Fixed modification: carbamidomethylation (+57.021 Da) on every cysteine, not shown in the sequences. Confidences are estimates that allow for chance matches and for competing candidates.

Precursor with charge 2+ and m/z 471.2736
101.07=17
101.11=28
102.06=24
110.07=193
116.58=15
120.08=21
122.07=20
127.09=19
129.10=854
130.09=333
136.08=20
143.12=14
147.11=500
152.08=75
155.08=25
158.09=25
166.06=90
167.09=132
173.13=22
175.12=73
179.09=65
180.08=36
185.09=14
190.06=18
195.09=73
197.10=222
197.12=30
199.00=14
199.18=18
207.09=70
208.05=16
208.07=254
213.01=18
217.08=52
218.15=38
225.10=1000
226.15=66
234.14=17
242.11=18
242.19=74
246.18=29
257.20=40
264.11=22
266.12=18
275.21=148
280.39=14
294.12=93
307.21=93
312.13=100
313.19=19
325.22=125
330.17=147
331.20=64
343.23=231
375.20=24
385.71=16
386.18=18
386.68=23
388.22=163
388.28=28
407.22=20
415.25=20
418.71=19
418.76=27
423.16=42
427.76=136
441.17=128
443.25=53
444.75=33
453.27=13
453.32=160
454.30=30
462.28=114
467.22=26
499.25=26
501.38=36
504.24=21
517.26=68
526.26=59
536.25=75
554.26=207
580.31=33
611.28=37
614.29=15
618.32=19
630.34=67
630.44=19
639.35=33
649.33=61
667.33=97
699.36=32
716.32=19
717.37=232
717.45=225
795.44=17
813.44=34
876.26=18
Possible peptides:
* SHSELLKK	0.99
Chemical formula: C41H72N12O13
Calculated mass: 940.5342 Da
Intensity explained: 61%
Protein match: Voltage-dependent calcium channel gamma-3 subunit (Cacng3, Q9JJV5)
Position in protein: 211-218
Protein's organism: Mus musculus
Neutral mass: 940.533 Da
Residues whose order the peaks leave open: none
Assigned peaks:
225.10: b2
129.10: y1-H2O
147.11: y1
130.09: y1-NH3
717.45: y6
197.10: a2
554.26: b5
110.07: imm. H
275.21: y2
330.17: internal SEL
427.76: y7 2+
441.17: b4
312.13: b3
667.33: b6
294.12: b3-H2O
536.25: b5-H2O
242.19: internal LK
207.09: b2-H2O
649.33: b6-H2O
526.26: a5
443.25: internal SELL
217.08: internal SE
423.16: b4-H2O
257.20: y2-H2O
501.38: y4
639.35: a6
101.11: imm. K
467.22: internal HSEL
102.06: imm. E
795.44: b7

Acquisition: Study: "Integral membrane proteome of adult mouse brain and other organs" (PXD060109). Species: Mus musculus. Digest: trypsin.